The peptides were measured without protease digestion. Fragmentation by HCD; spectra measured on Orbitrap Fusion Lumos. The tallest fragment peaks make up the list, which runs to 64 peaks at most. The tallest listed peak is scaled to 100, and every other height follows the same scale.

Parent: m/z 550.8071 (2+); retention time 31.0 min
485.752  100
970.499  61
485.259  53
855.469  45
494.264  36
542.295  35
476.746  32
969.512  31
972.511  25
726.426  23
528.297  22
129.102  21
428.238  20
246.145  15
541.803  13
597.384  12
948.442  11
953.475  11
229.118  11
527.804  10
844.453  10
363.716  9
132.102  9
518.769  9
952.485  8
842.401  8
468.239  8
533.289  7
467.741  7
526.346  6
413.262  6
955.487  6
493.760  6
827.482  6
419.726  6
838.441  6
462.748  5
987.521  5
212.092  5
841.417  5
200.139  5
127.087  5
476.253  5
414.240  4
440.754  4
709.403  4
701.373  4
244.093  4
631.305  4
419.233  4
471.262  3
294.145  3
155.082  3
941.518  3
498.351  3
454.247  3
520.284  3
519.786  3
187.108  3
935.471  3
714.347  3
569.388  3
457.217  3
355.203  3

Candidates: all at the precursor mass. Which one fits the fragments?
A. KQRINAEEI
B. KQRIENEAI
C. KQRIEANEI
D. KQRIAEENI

D, KQRIAEENI.

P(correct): 0.99
Identified fragments: 485.259 is b8++, 855.469 is b7, 542.295 is parent-NH3++, 476.746 is b8-NH3++, 969.512 is b8, 972.511 is y8, 726.426 is b6, 428.238 is b7++, 246.145 is y2, 541.803 is parent-H2O++, 597.384 is b5, 229.118 is y2-NH3, 844.453 is y7, 363.716 is b6++, 132.102 is y1, 952.485 is b8-NH3, 526.346 is b4, 413.262 is b3, 955.487 is y8-NH3, 419.726 is b7-NH3++, 838.441 is b7-NH3, 476.253 is b8-H2O++, 709.403 is b6-NH3, 244.093 is internal EN, 419.233 is b7-H2O++, 941.518 is a8, 498.351 is a4, 569.388 is a5, 355.203 is b6-NH3++